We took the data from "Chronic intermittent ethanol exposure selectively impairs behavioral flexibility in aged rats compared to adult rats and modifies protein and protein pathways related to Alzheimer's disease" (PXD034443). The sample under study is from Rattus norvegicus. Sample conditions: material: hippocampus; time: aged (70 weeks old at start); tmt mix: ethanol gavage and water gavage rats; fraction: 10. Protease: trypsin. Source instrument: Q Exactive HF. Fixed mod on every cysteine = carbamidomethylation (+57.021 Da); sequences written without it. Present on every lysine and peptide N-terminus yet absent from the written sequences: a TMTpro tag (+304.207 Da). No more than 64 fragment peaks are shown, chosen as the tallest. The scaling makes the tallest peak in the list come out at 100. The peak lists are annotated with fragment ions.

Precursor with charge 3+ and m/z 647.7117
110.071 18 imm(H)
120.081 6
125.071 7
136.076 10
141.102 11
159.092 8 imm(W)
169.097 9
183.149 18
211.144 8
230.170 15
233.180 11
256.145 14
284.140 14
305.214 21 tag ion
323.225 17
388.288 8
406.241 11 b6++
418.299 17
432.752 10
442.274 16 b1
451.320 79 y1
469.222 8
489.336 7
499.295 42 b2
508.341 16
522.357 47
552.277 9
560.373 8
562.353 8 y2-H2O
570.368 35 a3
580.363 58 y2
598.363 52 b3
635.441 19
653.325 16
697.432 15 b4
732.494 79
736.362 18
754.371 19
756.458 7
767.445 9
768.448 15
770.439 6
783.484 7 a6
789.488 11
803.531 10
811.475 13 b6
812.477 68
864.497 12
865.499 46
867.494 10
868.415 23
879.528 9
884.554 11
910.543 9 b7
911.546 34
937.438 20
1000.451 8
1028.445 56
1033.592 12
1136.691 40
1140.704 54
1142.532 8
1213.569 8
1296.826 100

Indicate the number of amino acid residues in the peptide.
Peptide length = 13 residues.

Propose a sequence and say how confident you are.
HGVVGGVPAPWEK - 99%

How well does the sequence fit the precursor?
The mass error is +0.2 ppm, as the calculated m/z is 647.7116.

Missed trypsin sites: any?
The peptide contains none.

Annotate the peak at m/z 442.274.
Peak m/z 442.274 -> b1: the first residue (H), charge 1+.

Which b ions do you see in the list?
b1, b2, b3, b4, b6 and b7.